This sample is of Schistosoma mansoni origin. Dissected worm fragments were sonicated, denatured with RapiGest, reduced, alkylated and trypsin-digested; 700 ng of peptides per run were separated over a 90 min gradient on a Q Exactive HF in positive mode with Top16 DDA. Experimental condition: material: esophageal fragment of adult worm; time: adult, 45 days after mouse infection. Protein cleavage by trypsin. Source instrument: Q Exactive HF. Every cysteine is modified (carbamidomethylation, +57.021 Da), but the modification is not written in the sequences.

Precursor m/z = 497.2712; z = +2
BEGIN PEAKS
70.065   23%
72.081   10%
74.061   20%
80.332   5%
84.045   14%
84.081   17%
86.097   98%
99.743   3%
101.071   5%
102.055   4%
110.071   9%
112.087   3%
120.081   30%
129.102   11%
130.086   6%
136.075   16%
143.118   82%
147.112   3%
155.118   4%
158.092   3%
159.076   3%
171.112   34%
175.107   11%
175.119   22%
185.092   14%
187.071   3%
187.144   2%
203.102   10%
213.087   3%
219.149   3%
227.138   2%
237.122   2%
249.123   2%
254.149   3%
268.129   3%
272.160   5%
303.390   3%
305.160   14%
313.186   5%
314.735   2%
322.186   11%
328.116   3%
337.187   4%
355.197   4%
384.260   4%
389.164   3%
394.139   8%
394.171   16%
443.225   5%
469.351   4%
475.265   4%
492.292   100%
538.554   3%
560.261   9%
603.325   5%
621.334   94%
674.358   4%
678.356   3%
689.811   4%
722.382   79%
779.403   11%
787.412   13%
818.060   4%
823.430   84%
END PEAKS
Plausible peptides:
1) GLTTEGIFR | secure
Modifications: none
Monoisotopic mass: 992.5291 Da
Bond coverage: 6 of 8
Observed mass: 992.528 Da
Order not fixed by the main ion series: G1-L2, G6-I7
What each peak is:
m/z 74.061: T immonium
m/z 84.045: E-H2O immonium
m/z 86.097: L/I immonium
m/z 102.055: E immonium
m/z 112.087: R-NH3 immonium
m/z 120.081: F immonium
m/z 143.118: a2
m/z 158.092: y1-NH3
m/z 159.076: int. EG-CO
m/z 171.112: b2
m/z 175.107: int. TT-CO
m/z 175.119: y1
m/z 185.092: int. TT-H2O
m/z 187.071: int. EG
m/z 203.102: int. TT
m/z 254.149: b3-H2O
m/z 272.160: b3
m/z 305.160: y2-NH3
m/z 322.186: y2
m/z 355.197: b4-H2O
m/z 389.164: int. TTEG
m/z 475.265: y4-NH3
m/z 492.292: y4
m/z 603.325: y5-H2O
m/z 621.334: y5
m/z 722.382: y6
m/z 823.430: y7